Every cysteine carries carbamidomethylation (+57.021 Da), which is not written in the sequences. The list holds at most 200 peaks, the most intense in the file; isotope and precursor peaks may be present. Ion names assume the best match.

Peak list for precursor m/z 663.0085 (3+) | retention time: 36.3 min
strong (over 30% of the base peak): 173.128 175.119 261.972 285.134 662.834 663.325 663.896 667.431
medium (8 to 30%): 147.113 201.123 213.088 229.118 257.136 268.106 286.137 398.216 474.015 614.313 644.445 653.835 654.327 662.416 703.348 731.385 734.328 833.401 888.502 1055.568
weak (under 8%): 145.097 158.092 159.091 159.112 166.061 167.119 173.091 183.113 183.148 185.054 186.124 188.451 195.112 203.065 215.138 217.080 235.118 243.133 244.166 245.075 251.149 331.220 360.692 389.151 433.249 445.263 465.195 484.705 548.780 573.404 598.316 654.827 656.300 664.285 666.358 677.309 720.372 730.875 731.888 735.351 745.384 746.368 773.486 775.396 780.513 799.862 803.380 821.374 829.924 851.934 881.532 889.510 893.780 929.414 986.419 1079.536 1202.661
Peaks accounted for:
- 147.11: y1
- 573.40: y5
- 644.45: y6
- 773.49: y7
- 888.50: y8
- 1202.66: y12
- 666.36: y13^2+
- 730.88: y14^2+
- 851.93: y16^2+
- 285.13: b2
- 398.22: b3
- 656.30: b5
- 929.41: b8
- 465.20: b8^2+
- 986.42: b9
- 484.71: b9-H2O^2+
- 257.14: a2
- 286.14: internal GLD
- 889.51: y8 iso1
What it could be:
1) FHLEEEGSGLDEAGKKIK [99%]
Mods: none
Calculated mass: 1986.0058 Da
Precursor mass error: -1.1 ppm
Taxon: Dreissena polymorpha

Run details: This one is from Dreissena polymorpha. The proteins underwent trypsin digestion. The mass spectrometer used for acquisition was Q Exactive HF.